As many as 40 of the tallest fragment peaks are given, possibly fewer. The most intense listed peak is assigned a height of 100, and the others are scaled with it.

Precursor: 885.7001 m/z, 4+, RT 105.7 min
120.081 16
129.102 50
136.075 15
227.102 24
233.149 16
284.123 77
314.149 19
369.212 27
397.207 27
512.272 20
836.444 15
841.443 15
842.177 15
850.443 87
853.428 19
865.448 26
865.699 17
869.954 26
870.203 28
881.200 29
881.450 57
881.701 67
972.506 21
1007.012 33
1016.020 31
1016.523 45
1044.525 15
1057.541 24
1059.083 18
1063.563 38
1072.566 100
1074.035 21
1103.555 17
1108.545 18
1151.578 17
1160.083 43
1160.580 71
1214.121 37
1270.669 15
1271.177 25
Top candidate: KLAMQEFM(+15.99)ILPVGAESFRDAMRLGAEVYHTL
Certainty: very low
Lower-ranked matches: KLAM(+15.99)QEFMILPVGAESFRDAMRLGAEVYHTL - very low
Measured neutral mass: 3538.771 Da
Assignments, taking the likeliest candidate: 233.149 [y2 +TL] | 1160.083 [y21++] | 1108.545 [b9] | 881.450 [b16++] | 1057.541 [b28+++] | 1151.578 [y21-NH3++] | 881.200 [parent-H2O++++] | 120.081 [imm F] | 136.075 [imm Y] | 1160.580 [y21++ M+1]

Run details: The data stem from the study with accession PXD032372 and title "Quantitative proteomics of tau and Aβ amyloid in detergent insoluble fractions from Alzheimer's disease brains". organism=Homo sapiens. Recorded for this sample: material: frontal cortex; clinical group: Alzheimer's disease. Digestion: Lys-N. Setup: Orbitrap Eclipse, HCD.